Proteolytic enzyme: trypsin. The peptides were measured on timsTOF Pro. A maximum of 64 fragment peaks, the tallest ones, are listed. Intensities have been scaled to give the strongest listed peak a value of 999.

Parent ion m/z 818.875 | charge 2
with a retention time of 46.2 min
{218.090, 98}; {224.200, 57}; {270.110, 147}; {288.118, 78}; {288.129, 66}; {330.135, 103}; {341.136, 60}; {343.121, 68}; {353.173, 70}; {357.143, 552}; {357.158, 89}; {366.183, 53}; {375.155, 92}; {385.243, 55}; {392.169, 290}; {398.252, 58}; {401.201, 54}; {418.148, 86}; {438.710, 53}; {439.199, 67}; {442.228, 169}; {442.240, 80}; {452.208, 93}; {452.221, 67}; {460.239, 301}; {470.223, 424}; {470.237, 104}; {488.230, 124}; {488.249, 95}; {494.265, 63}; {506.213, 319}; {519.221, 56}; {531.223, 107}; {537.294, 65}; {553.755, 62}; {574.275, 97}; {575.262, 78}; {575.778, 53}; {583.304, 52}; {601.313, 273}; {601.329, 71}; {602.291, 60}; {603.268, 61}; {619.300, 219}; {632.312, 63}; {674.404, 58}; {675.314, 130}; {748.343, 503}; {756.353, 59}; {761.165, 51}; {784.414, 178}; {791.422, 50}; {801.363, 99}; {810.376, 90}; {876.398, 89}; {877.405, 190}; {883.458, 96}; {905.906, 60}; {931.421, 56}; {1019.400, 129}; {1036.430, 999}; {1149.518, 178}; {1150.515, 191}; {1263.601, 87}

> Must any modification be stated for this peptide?
Yes, this peptide has carbamidomethylation on C7 and carbamidomethylation on C12.

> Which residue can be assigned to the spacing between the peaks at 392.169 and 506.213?
The spacing of 114.044 matches asparagine (N), whose residue mass is 114.043.

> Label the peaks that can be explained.
392.169 is y3 +C(cam)GR; 506.213 is y4 +N; 619.300 is y5 +L; 748.343 is y6 +E; 876.398 is y7 +Q; 438.710 is y7++; 1036.430 is y8 +C(cam); 1149.518 is y9 +I; 575.262 is y9++; 675.314 is y11++ +SL; 288.118 is b3 +DTA; 375.155 is b4 +S; 488.230 is b5 +L; 601.313 is b6 +I; 1019.400 is y8-NH3; 270.110 is b3-H2O; 357.143 is b4-H2O; 470.223 is b5-H2O; 583.304 is b6-H2O; 460.239 is a5; 810.376 is prec-NH3++; 385.243 is internal ASLI; 531.223 is internal IC(cam)QE; 1150.515 is y9 M+1

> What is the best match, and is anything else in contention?
1. DTASLIC(cam)QELNC(cam)GR	99%